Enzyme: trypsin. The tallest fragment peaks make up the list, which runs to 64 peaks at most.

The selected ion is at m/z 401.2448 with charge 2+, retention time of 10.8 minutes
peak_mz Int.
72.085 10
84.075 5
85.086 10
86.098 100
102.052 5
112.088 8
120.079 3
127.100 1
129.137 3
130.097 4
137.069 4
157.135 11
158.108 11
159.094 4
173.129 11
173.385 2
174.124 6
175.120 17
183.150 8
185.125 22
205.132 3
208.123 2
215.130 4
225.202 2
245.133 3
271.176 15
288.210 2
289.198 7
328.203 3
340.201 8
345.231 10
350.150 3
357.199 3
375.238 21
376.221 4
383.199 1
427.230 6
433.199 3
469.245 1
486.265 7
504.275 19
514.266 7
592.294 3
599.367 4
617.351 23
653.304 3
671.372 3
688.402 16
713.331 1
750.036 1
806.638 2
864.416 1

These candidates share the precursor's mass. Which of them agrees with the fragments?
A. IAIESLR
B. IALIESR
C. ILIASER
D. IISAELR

Candidate A: IAIESLR.

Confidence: near certain
Ion assignments: 86.098 -> L/I immonium | 112.088 -> R-NH3 immonium | 157.135 -> a2 | 175.120 -> y1 | 185.125 -> b2 | 271.176 -> y2-NH3 | 288.210 -> y2 | 375.238 -> y3 | 486.265 -> y4-H2O | 504.275 -> y4 | 599.367 -> y5-H2O | 617.351 -> y5 | 671.372 -> y6-NH3 | 688.402 -> y6